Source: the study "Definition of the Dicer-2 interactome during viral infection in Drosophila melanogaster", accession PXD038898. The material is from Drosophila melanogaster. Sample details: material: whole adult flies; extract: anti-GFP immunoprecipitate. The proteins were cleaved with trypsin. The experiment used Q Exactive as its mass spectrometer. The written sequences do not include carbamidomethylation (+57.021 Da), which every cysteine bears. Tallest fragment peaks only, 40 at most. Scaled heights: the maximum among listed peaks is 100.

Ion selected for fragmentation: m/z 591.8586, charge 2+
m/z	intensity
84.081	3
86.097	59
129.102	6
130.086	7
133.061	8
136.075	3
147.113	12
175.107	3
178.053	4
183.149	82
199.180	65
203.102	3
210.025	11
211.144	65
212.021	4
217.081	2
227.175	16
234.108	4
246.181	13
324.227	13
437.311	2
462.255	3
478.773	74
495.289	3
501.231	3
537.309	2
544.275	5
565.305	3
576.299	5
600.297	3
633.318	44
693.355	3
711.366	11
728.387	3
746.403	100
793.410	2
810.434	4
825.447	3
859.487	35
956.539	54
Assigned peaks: y1 +K = 147.11 | y2 +V = 246.18 | y4 +SE = 462.26 | y5 +N = 576.30 | y6 +G = 633.32 | y7 +L = 746.40 | y8 +L = 859.49 | y9 +P = 956.54 | y9^2+ = 478.77 | b2 +LI = 227.18 | b3 +P = 324.23 | b4 +L = 437.31 | y1-18 = 129.10 | y1-17 = 130.09 | y7-18 = 728.39 | a2 = 199.18 | internal IP-28 = 183.15 | internal IP = 211.14 | internal SE = 217.08 | internal PLLGN = 495.29 | imm. K-17 = 84.08 | imm. L/I = 86.10
First choice: LIPLLGNSEVK (near certain, 99%)
Modified residues: none
Molecular formula: C54H95N13O16
Mass error: +0.6 ppm
Bonds covered: 8 of 10
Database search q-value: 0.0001
From protein: Karyopherin alpha 3 (Kap-alpha3, O76522)
Location: 284-294
Species: Drosophila melanogaster
Measured neutral mass: 1181.703 Da
Residues the ladder does not order: S8-E9